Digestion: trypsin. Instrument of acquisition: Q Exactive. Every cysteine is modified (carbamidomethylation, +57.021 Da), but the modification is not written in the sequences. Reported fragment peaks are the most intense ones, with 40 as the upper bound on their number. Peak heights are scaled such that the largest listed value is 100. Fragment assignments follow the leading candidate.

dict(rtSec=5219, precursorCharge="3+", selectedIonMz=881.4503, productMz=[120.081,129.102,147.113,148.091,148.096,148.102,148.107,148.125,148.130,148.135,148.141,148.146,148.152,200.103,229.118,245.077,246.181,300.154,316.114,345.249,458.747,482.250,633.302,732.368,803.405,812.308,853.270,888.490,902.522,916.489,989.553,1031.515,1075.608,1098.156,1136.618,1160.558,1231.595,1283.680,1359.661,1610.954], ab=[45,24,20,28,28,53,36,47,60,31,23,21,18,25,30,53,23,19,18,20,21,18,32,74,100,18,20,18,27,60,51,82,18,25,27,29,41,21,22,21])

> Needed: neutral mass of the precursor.
The calculation (m/z − 1.00728) × 3 returns 2641.329 Da.

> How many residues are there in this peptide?
Number of residues: 23.

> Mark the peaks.
803.405 (b7), 1031.515 (b9), 732.368 (b6), 916.489 (b8), 245.077 (internal DE), 989.553 (y9), 120.081 (immonium F), 1231.595 (b11), 633.302 (b5), 229.118 (internal ID), 1160.558 (b10), 902.522 (y8), 1136.618 (y10), 200.103 (internal AQ), 129.102 (y1-H2O), 246.181 (y2), 1359.661 (b12), 458.747 (b8^2), 1283.680 (y11), 147.113 (y1), 345.249 (y3), 300.154 (internal AID), 888.490 (a8), 316.114 (internal DEA)

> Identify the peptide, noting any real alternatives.
DRFDVVAIDEAQFFSSEIVEVVK, confident, 99%

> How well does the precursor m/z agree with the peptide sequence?
The deviation from the calculated m/z of 881.4498 is +0.6 ppm.